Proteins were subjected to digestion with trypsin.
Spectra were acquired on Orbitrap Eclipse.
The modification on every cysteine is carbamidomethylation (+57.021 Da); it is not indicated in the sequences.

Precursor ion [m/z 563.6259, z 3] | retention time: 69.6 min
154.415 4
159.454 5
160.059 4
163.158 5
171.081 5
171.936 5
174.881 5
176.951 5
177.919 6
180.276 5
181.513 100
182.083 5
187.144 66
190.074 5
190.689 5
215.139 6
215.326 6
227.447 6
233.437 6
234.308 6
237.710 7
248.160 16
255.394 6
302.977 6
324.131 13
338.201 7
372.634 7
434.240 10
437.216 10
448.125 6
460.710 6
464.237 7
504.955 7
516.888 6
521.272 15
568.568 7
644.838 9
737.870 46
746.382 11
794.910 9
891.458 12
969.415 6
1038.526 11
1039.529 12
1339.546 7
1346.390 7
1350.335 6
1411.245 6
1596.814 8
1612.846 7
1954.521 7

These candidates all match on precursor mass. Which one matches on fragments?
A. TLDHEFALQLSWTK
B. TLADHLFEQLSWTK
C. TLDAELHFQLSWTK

Option B: TLADHLFEQLSWTK.

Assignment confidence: high
Peak labels: a(2) = 187.144; y(12)^2+ = 737.870; y(2) = 248.160; y(4) = 521.272; int(ADH) = 324.131; y(7) = 891.458; y(8) 13C = 1039.529; y(8) = 1038.526; int(LADH) = 437.216; y(3) = 434.240; y(10)^2+ = 644.838; b(8)^2+ = 464.237; b(2) = 215.139